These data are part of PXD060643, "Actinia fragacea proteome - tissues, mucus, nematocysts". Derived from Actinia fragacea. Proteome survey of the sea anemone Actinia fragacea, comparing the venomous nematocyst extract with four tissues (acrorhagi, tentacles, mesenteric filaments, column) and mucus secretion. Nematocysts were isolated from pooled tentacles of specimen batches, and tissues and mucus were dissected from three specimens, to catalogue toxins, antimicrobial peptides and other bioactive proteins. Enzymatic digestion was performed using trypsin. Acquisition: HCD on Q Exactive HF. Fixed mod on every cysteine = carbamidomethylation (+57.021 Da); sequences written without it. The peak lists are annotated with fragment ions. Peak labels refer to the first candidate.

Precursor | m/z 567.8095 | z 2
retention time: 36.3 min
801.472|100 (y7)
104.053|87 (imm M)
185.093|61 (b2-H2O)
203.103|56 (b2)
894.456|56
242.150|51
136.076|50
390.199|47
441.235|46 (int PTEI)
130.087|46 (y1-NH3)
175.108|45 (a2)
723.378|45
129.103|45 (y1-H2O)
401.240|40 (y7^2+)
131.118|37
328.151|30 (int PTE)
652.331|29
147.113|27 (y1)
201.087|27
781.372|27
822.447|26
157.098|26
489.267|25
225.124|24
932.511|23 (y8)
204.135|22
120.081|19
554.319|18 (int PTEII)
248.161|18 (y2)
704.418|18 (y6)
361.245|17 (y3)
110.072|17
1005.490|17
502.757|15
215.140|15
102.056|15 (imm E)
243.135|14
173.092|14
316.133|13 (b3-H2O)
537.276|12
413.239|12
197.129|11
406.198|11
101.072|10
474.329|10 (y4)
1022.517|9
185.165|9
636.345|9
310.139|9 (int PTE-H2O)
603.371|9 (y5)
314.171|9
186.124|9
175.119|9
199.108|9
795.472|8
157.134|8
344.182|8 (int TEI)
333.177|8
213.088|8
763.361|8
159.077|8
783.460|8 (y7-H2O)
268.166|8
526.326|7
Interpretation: TTMPTEIITK
Conf.: 99%
Runners-up: none close
Elemental formula: C49H87N11O17S
Calculated monoisotopic mass: 1133.6002 Da
Mass error: +3.7 ppm
Intensity explained: 49%
Source protein: Band 4.1-like protein 1 (LOC116288924, A0A6P8HGD4)
Observed mass: 1133.604 Da
Peptide ends: one end was not made by the enzyme
Residues the ladder does not order: none